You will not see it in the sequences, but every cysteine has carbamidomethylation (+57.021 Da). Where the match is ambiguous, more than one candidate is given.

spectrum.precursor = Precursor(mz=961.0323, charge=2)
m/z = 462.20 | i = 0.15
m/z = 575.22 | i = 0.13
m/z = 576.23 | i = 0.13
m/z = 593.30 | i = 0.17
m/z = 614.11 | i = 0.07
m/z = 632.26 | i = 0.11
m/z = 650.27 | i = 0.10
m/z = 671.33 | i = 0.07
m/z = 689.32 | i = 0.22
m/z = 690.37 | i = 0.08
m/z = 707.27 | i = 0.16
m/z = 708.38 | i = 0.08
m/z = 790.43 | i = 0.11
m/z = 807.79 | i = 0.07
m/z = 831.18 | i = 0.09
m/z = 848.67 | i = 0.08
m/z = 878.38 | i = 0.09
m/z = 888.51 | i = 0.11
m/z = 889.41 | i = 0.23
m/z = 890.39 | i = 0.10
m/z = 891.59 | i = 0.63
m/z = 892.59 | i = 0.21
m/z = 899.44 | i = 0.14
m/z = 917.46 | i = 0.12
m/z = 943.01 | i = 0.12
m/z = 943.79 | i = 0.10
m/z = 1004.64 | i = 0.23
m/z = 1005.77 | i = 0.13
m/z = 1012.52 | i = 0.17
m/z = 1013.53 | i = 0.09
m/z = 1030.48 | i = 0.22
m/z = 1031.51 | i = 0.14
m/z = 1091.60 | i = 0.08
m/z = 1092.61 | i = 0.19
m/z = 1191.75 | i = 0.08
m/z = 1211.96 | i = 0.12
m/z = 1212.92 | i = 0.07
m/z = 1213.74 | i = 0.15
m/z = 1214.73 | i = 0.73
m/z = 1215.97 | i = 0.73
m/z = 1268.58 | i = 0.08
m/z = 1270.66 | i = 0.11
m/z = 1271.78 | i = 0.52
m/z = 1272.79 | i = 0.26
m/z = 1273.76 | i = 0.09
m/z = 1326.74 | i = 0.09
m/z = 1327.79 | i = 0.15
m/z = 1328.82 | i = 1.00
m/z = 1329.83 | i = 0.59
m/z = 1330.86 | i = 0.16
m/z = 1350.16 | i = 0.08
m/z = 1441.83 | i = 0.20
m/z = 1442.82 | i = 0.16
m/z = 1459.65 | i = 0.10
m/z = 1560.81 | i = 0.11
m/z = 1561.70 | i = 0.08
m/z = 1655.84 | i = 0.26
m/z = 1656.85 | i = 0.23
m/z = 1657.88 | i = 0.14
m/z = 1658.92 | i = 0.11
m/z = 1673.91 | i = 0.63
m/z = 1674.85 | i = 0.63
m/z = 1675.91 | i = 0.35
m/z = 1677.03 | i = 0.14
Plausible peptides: {"GSYGDLGGPIITTQVTIPK(+4.03)": 0.99}
Mods: a SILAC label on K19
Formula: C86H137[2H]4N21O28
Mass error: -0.3 ppm
Backbone bonds with an ion: 11 of 18
Neutral mass: 1920.050 Da
Peak labels:
y7 790.43
y8 891.59
y9 1004.64
y11 1214.73
y12 1271.78
y13 1328.82
y14 1441.83
y16(2+) 807.79
b6 593.30
b7 650.27
b8 707.27
b10 917.46
b11 1030.48
b15 1459.65
b16 1560.81
b17 1673.91
y6-18 671.33
b5-18 462.20
b6-18 575.22
b7-18 632.26
b8-18 689.32
b10-18 899.44
b11-18 1012.52
b17-18 1655.84
a10 or y17(2+) 889.41
b8-18 iso1 690.37
b8 iso1 708.38
y8 iso1 892.59
y9 iso1 1005.77
b11-18 iso1 1013.53
b11 iso1 1031.51
y12 iso1 1272.79
y13 iso1 1329.83
y14 iso1 1442.82
b16 iso1 1561.70
b17 iso1 1674.85

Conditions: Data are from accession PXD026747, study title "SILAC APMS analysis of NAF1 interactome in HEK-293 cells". The sample comes from Homo sapiens. Sample details: strain: Flp-In T-REx 293; material: cells; time: 3 h induction. Peptides were produced with trypsin as the protease. Instrument used: LTQ Orbitrap Elite. Fragment masses are of low resolution, good to about 0.5 m/z.